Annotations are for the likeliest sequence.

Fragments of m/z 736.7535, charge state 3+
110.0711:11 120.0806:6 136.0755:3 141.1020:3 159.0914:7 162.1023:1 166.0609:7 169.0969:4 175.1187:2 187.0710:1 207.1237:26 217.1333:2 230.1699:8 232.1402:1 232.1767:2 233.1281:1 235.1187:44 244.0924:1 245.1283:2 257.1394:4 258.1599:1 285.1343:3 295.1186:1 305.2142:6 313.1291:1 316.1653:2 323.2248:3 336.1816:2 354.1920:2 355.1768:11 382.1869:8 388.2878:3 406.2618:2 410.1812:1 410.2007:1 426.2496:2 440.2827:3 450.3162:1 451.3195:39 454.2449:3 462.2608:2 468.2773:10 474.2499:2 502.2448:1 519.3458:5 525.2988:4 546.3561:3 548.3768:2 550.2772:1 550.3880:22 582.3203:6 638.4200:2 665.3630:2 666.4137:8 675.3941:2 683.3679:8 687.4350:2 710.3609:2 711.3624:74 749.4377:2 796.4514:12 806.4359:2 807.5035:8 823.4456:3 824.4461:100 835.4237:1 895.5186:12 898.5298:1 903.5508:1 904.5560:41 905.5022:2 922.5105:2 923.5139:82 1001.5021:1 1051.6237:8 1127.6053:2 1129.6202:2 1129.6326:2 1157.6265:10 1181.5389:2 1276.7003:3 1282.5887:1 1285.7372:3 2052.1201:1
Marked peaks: 451.32 y1 +K(tmtpro); 550.39 y2 +V; 807.50 y4 +AW; 904.56 y5 +P; 1051.62 y6 +F; 1285.74 y8 +PH; 468.28 b1 +(tmtpro)-Y; 525.30 b2 +G; 582.32 b3 +G; 711.36 b4 +E; 824.45 b5 +L; 923.51 b6 +V; 1157.63 b8 +PH; 806.44 b5-H2O; 905.50 b6-H2O; 440.28 a1; 683.37 a4; 796.45 a5; 895.52 a6; 1129.63 a8; 141.10 int(PA-CO); 169.10 int(PA); 187.07 int(GE); 207.12 int(PH-CO); 217.13 int(FP-CO); 235.12 int(PH); 244.09 int(GGE); 245.13 int(FP); 257.14 int(HF-CO); 285.13 int(HF); 316.17 int(FPA); 355.18 int(PAW); 382.19 int(PHF); 454.24 int(PAWV); 502.24 int(FPAW); 550.28 int(PHFPA); 110.07 immonium H; 120.08 immonium F; 136.08 immonium Y; 159.09 immonium W; 305.21 intact tag
Best match: (tmtpro)-YGGELVPHFPAWVK(tmtpro)
Conf.: very high
Modified residues: a TMTpro tag on the N-terminus and a TMTpro tag on K14
Molecular formula: C95[13C]14H160N20[15N]4O24
Calculated mass: 2207.2388 Da
Intensity explained: 86%
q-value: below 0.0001
From protein: Filamin-B (Flnb, Q80X90)
Position in protein: 1208-1221
Order not shown by the fragments: P7-H8, A11-W12
Apparently also in the isolation window: (tmtpro)-TLFPYTGTNEDELTFR (3+, m/z 736.71): 175.12 y1; 519.35 b2; 665.36 y5; 666.41 b3; 1181.54 y10; 1282.59 y11

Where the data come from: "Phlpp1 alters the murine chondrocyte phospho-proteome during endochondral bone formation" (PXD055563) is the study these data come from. Derived from Mus musculus. Sample details: material: chondrocytes; extract: total protein (unenriched); fraction: 06. Protease: trypsin. Instrument | Orbitrap Fusion Lumos.